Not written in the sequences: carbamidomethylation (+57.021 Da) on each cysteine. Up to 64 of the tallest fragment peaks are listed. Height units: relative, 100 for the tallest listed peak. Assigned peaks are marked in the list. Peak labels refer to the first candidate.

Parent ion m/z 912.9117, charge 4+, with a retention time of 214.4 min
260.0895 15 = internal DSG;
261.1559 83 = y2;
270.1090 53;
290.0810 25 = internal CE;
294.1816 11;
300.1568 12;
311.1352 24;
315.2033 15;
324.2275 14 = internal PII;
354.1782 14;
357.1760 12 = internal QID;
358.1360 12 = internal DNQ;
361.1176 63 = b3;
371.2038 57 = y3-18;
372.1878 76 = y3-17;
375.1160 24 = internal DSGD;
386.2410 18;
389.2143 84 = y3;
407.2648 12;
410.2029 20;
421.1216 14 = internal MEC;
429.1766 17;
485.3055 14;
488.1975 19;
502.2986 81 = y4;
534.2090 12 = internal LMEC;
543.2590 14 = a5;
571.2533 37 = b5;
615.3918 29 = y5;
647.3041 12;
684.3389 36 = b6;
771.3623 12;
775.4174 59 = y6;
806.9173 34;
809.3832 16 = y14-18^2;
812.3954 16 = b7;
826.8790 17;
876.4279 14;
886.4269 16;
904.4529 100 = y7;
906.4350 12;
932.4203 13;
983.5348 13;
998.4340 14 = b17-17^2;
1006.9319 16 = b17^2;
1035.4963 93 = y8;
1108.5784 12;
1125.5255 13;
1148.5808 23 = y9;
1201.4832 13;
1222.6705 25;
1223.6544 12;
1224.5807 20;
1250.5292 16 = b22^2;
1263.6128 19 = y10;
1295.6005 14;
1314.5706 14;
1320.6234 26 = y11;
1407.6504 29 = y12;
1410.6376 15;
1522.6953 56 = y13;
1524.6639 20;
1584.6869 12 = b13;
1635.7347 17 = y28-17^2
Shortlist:
* ACEPIIQNFCHDVADNQIDSGDLMECLIQNK selected as M+1: 90%
Mods: only the fixed ones; Molecular formula: C151H239N43O54S4; Theoretical neutral mass: 3646.6160 Da; Intensity explained: 69%; Cleavages seen: 18 of 30; Organism: Homo sapiens; Measured neutral mass: 3647.618 Da (M+1 peak)

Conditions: Source organism: Homo sapiens. Recorded for this sample: material: cell line; strain: OVSAHO. enzyme=trypsin. The experiment used HCD for fragmentation.